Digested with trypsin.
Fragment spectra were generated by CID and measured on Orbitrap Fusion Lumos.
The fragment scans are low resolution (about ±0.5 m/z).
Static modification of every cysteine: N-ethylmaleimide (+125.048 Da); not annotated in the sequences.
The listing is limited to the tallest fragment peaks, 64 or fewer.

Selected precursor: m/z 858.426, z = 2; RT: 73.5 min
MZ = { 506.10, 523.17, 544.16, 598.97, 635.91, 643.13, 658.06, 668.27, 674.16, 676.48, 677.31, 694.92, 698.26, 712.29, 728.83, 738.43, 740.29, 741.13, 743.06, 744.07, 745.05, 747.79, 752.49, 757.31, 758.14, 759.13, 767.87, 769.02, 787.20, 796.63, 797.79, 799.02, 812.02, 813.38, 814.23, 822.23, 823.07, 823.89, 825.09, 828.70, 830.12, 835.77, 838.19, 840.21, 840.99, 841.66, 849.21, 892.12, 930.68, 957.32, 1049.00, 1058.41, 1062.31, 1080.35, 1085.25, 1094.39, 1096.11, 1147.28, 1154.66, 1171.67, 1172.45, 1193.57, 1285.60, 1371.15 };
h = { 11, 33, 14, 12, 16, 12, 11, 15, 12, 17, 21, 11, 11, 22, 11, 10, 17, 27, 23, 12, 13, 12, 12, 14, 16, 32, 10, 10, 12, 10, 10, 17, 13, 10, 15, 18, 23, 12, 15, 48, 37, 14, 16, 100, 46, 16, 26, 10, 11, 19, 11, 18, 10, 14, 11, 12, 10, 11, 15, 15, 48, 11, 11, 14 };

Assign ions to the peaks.
y4 = 523.17, y8 = 957.32, y9 = 1058.41, y10 = 1172.45, y11 = 1285.60, b5 = 544.16, b6 = 658.06, b7 = 759.13, b10 = 1080.35, b11 = 1193.57, y4-NH3 = 506.10, b10-H2O = 1062.31, prec-H2O^2 = 849.21

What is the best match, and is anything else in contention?
* SITEINTGTYIFDNK (99%)

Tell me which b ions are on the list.
b5, b6, b7, b10 and b11.

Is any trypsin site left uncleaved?
There are none.

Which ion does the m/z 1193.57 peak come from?
m/z 1193.57 corresponds to b11, i.e. the first 11 residues (SITEINTGTYI), charge 1+.

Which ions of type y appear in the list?
y4, y8, y9, y10 and y11.